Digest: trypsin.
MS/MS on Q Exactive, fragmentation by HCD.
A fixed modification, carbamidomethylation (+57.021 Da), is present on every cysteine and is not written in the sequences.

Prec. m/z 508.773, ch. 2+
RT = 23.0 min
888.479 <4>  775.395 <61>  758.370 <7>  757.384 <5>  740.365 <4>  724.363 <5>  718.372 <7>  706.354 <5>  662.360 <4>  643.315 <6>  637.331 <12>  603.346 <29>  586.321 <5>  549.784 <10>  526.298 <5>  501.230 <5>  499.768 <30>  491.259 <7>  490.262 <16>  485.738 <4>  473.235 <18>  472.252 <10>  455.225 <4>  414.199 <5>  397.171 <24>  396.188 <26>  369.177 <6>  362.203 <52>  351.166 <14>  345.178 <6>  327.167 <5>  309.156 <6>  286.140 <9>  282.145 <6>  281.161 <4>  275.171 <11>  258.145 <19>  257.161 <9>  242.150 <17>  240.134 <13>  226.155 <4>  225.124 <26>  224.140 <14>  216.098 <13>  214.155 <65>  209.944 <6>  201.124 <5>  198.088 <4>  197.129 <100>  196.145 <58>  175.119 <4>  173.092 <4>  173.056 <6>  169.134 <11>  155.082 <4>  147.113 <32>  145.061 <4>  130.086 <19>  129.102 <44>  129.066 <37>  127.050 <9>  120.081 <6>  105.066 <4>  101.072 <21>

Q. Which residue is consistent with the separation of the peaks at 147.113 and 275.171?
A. With a residue mass of 128.059, glutamine (Q) matches the gap of 128.058.

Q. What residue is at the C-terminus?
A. K (lysine).

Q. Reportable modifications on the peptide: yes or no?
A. None to report.

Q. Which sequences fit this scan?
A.
1) QIGDLQSQK - near certain, 99%

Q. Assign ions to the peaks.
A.
  147.113 y1
  275.171 y2
  362.203 y3
  490.262 y4
  603.346 y5
  718.372 y6
  775.395 y7
  888.479 y8
  242.150 b2
  414.199 b4
  129.102 y1-18
  130.086 y1-17
  257.161 y2-18
  258.145 y2-17
  345.178 y3-17
  472.252 y4-18
  473.235 y4-17
  586.321 y5-17
  757.384 y7-18
  758.370 y7-17
  224.140 b2-18
  225.124 b2-17
  281.161 b3-18
  282.145 b3-17
  396.188 b4-18
  397.171 b4-17
  637.331 b6-18
  724.363 b7-18
  101.072 a1
  214.155 a2
  499.768 p-18^2
  145.061 internal GD-28
  173.056 internal GD
  198.088 internal QS-18
  216.098 internal QS
  286.140 internal IGD

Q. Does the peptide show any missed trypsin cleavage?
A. None present.